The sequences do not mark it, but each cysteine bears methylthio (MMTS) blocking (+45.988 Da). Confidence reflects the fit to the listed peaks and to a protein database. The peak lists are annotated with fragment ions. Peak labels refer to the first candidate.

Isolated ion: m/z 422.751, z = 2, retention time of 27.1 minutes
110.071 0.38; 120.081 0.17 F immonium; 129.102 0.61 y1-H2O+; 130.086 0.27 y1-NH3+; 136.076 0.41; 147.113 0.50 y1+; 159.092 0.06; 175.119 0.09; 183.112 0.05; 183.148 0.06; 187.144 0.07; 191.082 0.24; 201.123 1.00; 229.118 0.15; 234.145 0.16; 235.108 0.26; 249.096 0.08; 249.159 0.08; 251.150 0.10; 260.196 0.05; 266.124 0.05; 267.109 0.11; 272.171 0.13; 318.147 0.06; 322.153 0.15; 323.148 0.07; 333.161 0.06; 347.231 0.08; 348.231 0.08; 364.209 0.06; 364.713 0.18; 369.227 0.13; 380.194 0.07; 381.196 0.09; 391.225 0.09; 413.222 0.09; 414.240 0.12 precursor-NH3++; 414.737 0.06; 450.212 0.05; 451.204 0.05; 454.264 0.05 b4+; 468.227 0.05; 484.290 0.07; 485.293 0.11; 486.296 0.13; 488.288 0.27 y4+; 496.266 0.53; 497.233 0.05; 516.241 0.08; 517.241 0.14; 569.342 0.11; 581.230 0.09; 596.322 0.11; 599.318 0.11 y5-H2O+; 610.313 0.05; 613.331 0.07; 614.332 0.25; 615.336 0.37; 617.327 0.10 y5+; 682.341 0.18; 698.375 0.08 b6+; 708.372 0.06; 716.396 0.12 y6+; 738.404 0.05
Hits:
1. KVEPPFK, probability 75%
2. KIDNQVK, probability 5%
3. something else, probability 20%
The evidence is split between these peptides.
Neutral mass: 843.487 Da

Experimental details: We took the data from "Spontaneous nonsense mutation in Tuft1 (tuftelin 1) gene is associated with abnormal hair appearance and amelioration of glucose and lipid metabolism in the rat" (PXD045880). Sample origin: Rattus norvegicus. Experimental condition: strain: BXH6 recombinant inbred; material: liver; genotype: Tuft1 nonsense mutant. Proteolysis was carried out with trypsin. MS instrument: Orbitrap Exploris 480 | fragmentation: HCD.